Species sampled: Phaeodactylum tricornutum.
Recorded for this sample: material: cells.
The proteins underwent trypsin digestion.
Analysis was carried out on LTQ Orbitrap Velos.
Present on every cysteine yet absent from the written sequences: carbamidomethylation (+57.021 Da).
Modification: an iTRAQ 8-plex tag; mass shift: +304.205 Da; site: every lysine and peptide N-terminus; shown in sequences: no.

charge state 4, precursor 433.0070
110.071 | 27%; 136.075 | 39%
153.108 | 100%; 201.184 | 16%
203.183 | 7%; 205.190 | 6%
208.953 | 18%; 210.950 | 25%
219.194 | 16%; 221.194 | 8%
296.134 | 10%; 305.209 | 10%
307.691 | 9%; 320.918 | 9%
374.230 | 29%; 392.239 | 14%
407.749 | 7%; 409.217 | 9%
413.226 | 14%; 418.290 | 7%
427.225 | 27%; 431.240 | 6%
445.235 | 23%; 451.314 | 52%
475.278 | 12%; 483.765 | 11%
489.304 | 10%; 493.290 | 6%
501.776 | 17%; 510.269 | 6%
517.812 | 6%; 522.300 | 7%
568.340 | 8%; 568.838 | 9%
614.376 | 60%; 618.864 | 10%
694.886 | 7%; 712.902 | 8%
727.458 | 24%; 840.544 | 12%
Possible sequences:
* STTTGHLIYK: very high
Formula: C64[13C]14H129N19[15N]2O22; Monoisotopic mass: 1728.0031 Da; Backbone bonds with an ion: 9 of 9; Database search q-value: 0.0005; Protein: Elongation factor 1 alpha (Q5EUA2); Species: Phaeodactylum tricornutum; Neutral mass: 1727.999 Da; Order taken from the database: none
Marked peaks:
| m/z | ion |
|---|---|
| 110.071 | imm H |
| 136.075 | imm Y |
| 296.134 | int. TGH |
| 305.209 | intact tag |
| 307.691 | y2^2 |
| 392.239 | b1 |
| 409.217 | int. TGHL |
| 445.235 | b6^2 |
| 451.314 | y1 |
| 475.278 | b2-H2O |
| 489.304 | y5^2 |
| 493.290 | b2 |
| 501.776 | b7^2 |
| 517.812 | y6^2 |
| 568.340 | y7^2 |
| 568.838 | y7^2 iso1 |
| 614.376 | y2 |
| 618.864 | y8^2 |
| 727.458 | y3 |
| 840.544 | y4 |